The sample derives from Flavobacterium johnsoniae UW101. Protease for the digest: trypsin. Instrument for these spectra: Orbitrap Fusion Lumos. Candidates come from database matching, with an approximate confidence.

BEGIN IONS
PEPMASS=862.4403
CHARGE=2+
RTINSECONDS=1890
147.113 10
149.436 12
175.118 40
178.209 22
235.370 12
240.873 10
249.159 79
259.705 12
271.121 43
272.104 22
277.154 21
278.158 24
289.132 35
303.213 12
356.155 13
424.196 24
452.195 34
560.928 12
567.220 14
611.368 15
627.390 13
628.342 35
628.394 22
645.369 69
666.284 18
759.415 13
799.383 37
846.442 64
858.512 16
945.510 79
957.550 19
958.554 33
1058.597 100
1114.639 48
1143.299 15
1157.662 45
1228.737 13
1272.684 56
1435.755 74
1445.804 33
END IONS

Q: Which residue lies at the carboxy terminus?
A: Arginine (R)

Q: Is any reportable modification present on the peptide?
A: Yes, the following: carbamidomethylation on C1.

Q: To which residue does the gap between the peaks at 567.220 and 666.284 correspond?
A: The gap is 99.064, which matches valine (V), residue mass 99.068.

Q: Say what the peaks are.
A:
175.12 y1 +R
645.37 y5
759.42 y6 +N
846.44 y7 +S
945.51 y8 +V
1058.60 y9 +I
1157.66 y10 +V
1272.68 y11 +D
1435.76 y12 +Y
289.13 b2 +C(+57.02)K
452.20 b3 +Y
567.22 b4 +D
666.28 b5 +V
628.34 y5-NH3
271.12 b2-H2O
272.10 b2-NH3
424.20 a3
249.16 int. YI-CO
277.15 int. YI

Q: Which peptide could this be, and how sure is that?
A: C(+57.02)KYDVIVSNPPYIR
Assignment confidence: 0.99

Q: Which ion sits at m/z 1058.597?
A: The peak at m/z 1058.597 is the ion y9, which here means the last 9 residues (IVSNPPYIR), charge 1+.

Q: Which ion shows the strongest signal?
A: It is y9 at m/z 1058.597: the last 9 residues (IVSNPPYIR), charge 1+.

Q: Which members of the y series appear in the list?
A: y1, y5, y6, y7, y8, y9, y10, y11 and y12.

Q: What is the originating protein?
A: Release factor glutamine methyltransferase (prmC, A5F9R7), residues 182 to 195.